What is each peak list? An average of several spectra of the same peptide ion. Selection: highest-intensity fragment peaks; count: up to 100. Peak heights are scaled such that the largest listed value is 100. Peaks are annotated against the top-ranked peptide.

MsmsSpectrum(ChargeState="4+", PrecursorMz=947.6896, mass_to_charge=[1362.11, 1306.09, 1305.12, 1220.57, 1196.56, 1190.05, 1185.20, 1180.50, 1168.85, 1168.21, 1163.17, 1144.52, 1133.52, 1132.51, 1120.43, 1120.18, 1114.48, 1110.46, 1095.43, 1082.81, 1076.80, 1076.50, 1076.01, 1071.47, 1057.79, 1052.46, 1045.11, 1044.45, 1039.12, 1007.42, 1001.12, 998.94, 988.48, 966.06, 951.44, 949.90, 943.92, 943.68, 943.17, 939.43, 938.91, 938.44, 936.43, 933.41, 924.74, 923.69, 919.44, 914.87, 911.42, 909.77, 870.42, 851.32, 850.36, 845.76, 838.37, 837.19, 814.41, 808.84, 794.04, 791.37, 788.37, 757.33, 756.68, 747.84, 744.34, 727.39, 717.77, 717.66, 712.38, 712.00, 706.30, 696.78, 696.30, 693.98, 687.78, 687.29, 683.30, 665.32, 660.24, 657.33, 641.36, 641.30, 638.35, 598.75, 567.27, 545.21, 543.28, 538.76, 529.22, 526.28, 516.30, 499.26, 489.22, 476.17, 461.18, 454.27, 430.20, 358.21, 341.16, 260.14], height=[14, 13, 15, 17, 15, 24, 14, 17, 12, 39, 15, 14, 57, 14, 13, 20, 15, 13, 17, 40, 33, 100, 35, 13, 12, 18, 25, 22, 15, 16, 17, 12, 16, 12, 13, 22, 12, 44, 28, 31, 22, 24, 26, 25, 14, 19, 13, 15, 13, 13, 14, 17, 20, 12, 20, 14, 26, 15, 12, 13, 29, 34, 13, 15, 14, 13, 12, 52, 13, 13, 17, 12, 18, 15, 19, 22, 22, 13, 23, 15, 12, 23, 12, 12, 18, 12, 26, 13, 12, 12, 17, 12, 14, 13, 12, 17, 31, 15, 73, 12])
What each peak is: 454.27 (y4), 727.39 (y6), 814.41 (y7), 988.48 (y9), 1132.51 (y11), 757.33 (y14^2), 919.44 (y17^2), 1076.01 (y20^2), 717.66 (y20^3), 1133.52 (y21^2), 1190.05 (y22^2), 1362.11 (y25^2), 1044.45 (y28^3), 1120.18 (y30^3), 430.20 (b4), 543.28 (b5), 657.33 (b6), 788.37 (b7), 951.44 (b8), 1180.50 (b10), 1114.48 (y11-18), 683.30 (y13-17^2), 341.16 (b3-18), 933.41 (b8-18), 260.14 (a2), 943.17 (p-18^4), 638.35 (internal PSEKPV)
ID: WTAAINMYNDQTIDPSEKPVMYSGSSSSSWGHLK (prob. 0.99)
PTMs: none | Theoretical neutral mass: 3786.7294 Da | Bonds covered: 17 of 33

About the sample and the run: Organism: Zea mays. Tandem mass spectra were obtained by CID.